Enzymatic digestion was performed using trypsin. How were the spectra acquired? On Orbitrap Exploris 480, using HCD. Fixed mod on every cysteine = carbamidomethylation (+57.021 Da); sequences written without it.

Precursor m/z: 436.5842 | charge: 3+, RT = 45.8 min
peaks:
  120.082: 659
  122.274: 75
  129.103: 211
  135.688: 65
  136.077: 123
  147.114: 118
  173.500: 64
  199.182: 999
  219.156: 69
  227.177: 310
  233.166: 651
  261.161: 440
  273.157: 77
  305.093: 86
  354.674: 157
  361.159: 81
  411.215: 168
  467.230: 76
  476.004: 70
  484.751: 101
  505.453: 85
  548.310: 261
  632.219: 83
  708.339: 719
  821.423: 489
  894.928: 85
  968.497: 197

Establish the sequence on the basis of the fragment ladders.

The uncharged mass of the precursor at m/z 436.5842 (3+) is 1306.731 Da.

Series: y; read from: C-terminus; start: water plus a proton (19.018):
y1 147.114: +128.096 = K
y ion 548.310: +401.196 = a gap that this step does not resolve
y ion 708.339: +160.029 = C(+57.02)
y ion 821.423: +113.084 = L/I
y ion 968.497: +147.074 = F
Last y ion to whole peptide (MH+): 339.24 = a gap that this step does not resolve

That gives (339.24 Da)FLC(401.196 Da)K; these steps do not settle the rest. I and L are not distinguished.

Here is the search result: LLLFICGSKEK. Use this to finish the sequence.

339.24: LLL, 339.252 by calculation
401.196: GSKE, 401.191 by calculation
Its calculated mass is 1306.732 Da, and the precursor gives 1306.731.

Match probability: 99%
Fragment annotation:
| m/z | ion |
|---|---|
| 120.082 | imm F |
| 129.103 | y1-H2O |
| 147.114 | y1 |
| 199.182 | a2 |
| 227.177 | b2 |
| 233.166 | internal LF-CO |
| 261.161 | internal LF |
| 273.157 | internal GSK |
| 305.093 | internal CGS |
| 354.674 | y6 2+ |
| 411.215 | y7 2+ |
| 484.751 | y8 2+ |
| 548.310 | y5 |
| 708.339 | y6 |
| 821.423 | y7 |
| 968.497 | y8 |